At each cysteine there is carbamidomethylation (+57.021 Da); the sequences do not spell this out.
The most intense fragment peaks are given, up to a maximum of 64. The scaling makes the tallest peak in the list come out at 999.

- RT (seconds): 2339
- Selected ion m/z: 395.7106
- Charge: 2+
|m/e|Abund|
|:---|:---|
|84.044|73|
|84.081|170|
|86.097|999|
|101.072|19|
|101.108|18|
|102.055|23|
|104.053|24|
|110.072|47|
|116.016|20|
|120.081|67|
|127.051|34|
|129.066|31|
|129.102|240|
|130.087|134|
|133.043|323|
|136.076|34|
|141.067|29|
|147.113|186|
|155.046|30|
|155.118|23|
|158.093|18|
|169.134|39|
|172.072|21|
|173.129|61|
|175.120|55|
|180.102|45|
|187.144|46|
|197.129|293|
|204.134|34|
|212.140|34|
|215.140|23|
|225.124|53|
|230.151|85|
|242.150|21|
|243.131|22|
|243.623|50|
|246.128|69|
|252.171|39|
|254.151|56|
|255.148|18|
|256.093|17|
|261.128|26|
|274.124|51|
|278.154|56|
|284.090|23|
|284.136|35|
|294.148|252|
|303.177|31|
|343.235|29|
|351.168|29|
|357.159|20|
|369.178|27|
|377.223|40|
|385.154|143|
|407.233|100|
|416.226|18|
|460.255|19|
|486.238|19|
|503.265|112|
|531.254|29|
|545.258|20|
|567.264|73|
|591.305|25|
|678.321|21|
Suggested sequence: GNELVMK [75%]; alternatively something unlisted [25%]
Measured neutral mass: 789.407 Da
Fragment matches: {"Imm-E-H2O": 84.044, "Imm-K-NH3": 84.081, "Imm-L/I": 86.097, "Imm-K": 101.108, "Imm-E": 102.055, "Imm-M": 104.053, "y1-H2O": 129.102, "y1-NH3": 130.087, "y1": 147.113, "b2-NH3": 155.046, "b2": 172.072, "y2-NH3": 261.128, "y2": 278.154, "b3-NH3": 284.090, "y3": 377.223}

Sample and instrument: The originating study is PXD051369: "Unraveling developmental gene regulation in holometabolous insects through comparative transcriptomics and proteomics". Sample species: Bombyx mori. Recorded for this sample: material: whole animal; time: pupa, day 3 post-pupation; stage: pupa. Proteins were digested with trypsin. Spectra were acquired by HCD fragmentation; the instrument was Orbitrap Exploris 480.